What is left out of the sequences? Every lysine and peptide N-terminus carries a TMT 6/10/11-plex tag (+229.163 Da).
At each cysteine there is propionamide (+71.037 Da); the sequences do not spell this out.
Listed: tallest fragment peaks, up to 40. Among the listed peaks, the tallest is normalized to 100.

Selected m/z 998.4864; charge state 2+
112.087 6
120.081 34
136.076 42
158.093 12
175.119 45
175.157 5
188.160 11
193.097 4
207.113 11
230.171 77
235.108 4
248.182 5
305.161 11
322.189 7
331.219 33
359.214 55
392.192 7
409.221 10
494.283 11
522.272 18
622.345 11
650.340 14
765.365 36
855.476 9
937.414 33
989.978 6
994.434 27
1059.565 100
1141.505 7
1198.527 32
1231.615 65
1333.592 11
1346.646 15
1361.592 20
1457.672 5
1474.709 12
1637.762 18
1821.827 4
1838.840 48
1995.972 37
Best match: EYQN(+0.98)GDGFGYLLSFR, 99%
Modified residues: deamidation on N4 | Chemical formula: C89[13C]4H131N20[15N]O28 | Theoretical neutral mass: 1994.9577 Da | Precursor mass error: +0.3 ppm | Bond coverage: 12 of 14 | From protein: Contactin-2 (Cntn2, Q61330) | Order taken from the database: G5-D6
Peak labels:
112.09: immonium R-NH3
120.08: immonium F
136.08: immonium Y
158.09: y1-NH3
175.12: y1
207.11: int. SF-CO
230.17: tag ion
235.11: int. SF
305.16: y2-NH3
322.19: y2
331.22: a1
359.21: b1
392.19: y3-NH3
409.22: y3
494.28: a2
622.35: a3
650.34: b3
765.37: b4
855.48: y7
937.41: b6
989.98: prec-NH3++
994.43: b7
1059.57: y9
1141.51: b8
1198.53: b9
1231.62: y11
1333.59: a10
1346.65: y12
1361.59: b10
1457.67: y13-NH3
1474.71: y13
1637.76: y14
1995.97: prec

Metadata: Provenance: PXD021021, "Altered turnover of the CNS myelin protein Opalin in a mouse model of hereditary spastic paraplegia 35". Organism of origin: Mus musculus. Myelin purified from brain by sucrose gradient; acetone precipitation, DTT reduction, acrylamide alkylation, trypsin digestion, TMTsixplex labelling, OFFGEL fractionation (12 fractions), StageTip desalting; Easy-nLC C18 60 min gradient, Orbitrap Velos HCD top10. Sample conditions: material: brain myelin; mixed conditions: wild type and FA2H knockout at 6, 13 and 17 months. Cleaved with trypsin. Recorded on LTQ Orbitrap Velos. Fragments with a clear isotope pattern were recalculated as singly charged ions.